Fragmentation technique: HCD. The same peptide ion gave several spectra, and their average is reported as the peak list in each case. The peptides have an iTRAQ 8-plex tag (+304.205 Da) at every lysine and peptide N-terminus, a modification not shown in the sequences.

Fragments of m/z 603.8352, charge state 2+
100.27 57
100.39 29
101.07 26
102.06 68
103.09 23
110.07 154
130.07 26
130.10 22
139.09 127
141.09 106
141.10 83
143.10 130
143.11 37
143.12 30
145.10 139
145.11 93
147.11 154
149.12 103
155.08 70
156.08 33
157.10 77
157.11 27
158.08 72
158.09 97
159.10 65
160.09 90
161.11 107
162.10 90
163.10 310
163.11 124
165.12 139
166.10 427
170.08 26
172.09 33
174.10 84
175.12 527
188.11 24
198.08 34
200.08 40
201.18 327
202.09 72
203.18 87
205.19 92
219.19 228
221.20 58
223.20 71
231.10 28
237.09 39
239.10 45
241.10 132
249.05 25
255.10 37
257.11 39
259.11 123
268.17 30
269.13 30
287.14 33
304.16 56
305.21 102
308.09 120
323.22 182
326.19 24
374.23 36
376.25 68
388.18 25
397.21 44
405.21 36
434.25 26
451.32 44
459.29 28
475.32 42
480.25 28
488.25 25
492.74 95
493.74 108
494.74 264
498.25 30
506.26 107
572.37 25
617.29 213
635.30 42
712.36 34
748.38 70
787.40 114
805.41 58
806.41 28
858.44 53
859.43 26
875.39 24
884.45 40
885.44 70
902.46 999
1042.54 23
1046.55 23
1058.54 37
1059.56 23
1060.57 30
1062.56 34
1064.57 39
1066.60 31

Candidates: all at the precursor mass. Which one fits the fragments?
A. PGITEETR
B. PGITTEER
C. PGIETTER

Final answer: C, PGIETTER. Matched b and y fragment ions: 7 for A, 7 for B and 9 for C.

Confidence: 99%
Interpreted peaks: 102.06 -> imm(E) | 157.11 -> y1-H2O | 158.09 -> y1-NH3 | 175.12 -> y1 | 287.14 -> y2-NH3 | 304.16 -> y2 | 305.21 -> intact tag | 388.18 -> y3-NH3 | 405.21 -> y3 | 459.29 -> b2 | 488.25 -> y4-H2O | 506.26 -> y4 | 572.37 -> b3 | 617.29 -> y5-H2O | 635.30 -> y5 | 748.38 -> y6 | 787.40 -> y7-H2O | 805.41 -> y7 | 806.41 -> y7 13C